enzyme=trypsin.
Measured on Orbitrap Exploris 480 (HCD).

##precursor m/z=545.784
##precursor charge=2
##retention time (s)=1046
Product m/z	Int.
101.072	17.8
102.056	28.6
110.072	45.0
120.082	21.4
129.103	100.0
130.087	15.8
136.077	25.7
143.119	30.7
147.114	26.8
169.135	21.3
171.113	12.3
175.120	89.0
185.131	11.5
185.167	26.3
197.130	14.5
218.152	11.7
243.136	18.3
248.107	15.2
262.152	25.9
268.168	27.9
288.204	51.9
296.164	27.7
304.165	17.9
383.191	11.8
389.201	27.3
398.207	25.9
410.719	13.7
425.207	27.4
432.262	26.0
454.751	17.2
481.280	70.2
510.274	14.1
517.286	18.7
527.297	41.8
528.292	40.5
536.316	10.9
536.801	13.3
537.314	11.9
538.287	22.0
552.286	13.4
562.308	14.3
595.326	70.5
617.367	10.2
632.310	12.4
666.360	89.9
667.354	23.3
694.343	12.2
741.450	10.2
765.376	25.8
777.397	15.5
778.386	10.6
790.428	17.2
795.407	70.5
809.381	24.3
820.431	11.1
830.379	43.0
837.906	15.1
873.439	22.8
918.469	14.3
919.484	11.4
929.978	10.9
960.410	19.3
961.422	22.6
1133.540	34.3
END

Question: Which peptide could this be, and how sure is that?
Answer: (pyro)-QAIEAYKER, probability 0.99

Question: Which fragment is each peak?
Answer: 175.120 [y1]; 304.165 [y2]; 432.262 [y3]; 595.326 [y4]; 666.360 [y5]; 795.407 [y6]; 398.207 [y6(2+)]; 454.751 [y7(2+)]; 296.164 [b3]; 425.207 [b4]; 777.397 [y6-18]; 778.386 [y6-17]; 389.201 [y6-18(2+)]; 268.168 [a3]; 101.072 [Q immonium]; 102.056 [E immonium]; 136.077 [Y immonium]

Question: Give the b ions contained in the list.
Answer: b3 and b4.

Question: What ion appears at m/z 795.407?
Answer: The signal at m/z 795.407 corresponds to y6, namely the last 6 residues (EAYKER), charge 1+.

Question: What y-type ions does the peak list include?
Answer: y1, y2, y3, y4, y5, y6 and y7.